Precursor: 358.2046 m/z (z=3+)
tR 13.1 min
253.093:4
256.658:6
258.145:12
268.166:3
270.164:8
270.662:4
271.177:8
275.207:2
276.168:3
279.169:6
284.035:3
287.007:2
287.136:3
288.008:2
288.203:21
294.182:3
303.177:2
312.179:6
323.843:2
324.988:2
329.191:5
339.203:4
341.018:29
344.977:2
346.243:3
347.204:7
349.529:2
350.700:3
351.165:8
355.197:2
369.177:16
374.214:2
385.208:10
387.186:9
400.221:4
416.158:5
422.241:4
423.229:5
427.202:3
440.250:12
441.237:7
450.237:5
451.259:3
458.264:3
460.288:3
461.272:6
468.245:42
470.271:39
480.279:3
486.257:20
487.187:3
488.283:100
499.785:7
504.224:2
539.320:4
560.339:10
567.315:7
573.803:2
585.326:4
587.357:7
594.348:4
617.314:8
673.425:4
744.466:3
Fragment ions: y2 +IR = 288.203, y4 +EA = 488.283, y5 +V = 587.357, y5++ = 294.182, b2 +EK = 258.145, b3 +E = 387.186, b4 +V = 486.257, b5 +V = 585.326, y2-NH3 = 271.177, y4-H2O = 470.271, b3-H2O = 369.177, b4-H2O = 468.245, b5-H2O = 567.315, b8-NH3++ = 441.237, a4 = 458.264
Assignment: EKEVVEAIR [firm, 98%]
PTMs: none
Molecular formula: C46H81N13O16
Theoretical neutral mass: 1071.5924 Da
Error: -0.4 ppm
Cleavages seen: 5 of 8
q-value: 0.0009
Stretches of unproven order: E1-K2, E6-A7, I8-R9

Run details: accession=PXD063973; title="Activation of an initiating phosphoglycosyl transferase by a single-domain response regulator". The sample derives from Myxococcus xanthus DK 1622. Experimental condition: strain: DK1622 background; material: cells. The protease used was trypsin. Fragmentation was carried out by HCD, with Orbitrap Exploris 480 as the instrument.